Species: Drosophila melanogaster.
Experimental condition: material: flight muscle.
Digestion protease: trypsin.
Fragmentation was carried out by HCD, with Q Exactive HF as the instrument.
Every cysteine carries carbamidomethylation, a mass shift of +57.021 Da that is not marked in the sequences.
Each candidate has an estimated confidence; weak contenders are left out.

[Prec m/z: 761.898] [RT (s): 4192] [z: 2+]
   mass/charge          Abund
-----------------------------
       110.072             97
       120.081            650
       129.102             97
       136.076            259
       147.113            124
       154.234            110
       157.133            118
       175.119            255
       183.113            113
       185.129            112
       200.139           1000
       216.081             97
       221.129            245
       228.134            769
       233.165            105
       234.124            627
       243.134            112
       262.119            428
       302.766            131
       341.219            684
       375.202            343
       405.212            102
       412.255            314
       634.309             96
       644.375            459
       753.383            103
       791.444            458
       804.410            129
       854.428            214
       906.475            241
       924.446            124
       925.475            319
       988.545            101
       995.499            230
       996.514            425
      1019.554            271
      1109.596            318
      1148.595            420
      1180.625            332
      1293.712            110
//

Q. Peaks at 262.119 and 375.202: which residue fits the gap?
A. The peaks are 113.083 apart, matching leucine or isoleucine (L/I) with residue mass 113.084.

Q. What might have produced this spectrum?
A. NFIELDFPTVTAR
Confidence: 99%

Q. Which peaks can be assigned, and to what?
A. 120.081 is imm. F, 175.119 is y1, 234.124 is a2, 262.119 is b2, 375.202 is b3, 644.375 is y6, 753.383 is precursor-NH3 2+, 791.444 is y7, 906.475 is y8, 1019.554 is y9, 1148.595 is y10

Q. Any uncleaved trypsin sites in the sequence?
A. Missed sites: 0.

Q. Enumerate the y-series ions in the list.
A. y1, y6, y7, y8, y9 and y10.

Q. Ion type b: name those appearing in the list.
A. b2 and b3.